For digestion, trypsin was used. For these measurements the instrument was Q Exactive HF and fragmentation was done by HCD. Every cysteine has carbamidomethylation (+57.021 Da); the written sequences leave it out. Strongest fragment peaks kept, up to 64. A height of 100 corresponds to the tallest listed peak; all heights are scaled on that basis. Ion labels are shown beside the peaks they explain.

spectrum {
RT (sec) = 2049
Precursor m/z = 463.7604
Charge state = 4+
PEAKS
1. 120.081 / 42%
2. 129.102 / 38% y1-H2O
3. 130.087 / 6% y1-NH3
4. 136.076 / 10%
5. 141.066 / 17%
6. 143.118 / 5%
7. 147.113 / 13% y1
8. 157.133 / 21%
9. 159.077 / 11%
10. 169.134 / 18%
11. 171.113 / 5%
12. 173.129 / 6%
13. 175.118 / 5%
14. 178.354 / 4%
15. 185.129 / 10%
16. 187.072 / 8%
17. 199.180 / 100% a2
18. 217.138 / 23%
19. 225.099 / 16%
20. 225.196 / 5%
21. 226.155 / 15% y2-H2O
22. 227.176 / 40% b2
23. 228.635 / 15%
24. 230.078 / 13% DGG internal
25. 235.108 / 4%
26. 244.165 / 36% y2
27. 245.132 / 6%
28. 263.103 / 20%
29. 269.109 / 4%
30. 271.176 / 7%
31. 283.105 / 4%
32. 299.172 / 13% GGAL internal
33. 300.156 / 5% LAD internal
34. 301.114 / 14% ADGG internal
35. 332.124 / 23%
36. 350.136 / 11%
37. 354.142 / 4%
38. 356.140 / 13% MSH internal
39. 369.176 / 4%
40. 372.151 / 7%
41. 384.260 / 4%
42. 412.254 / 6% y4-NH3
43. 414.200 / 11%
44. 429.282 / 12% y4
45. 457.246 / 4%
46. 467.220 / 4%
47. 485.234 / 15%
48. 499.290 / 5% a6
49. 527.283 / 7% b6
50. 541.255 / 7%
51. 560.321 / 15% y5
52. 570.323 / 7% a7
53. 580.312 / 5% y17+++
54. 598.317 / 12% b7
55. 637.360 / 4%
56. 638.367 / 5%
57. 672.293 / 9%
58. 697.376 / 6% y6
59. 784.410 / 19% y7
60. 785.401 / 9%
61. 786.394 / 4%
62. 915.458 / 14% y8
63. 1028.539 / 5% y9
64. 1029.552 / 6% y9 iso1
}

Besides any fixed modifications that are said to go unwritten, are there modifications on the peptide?
No.

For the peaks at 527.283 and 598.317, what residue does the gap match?
Measured gap 71.034 versus residue mass 71.037: a match to alanine (A).

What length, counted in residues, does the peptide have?
Its length is 18 residues.

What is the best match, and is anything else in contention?
1) ILADGGALIIMSHMGKPK | confident

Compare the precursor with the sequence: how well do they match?
Against the calculated m/z of 463.7600, the error is +0.8 ppm.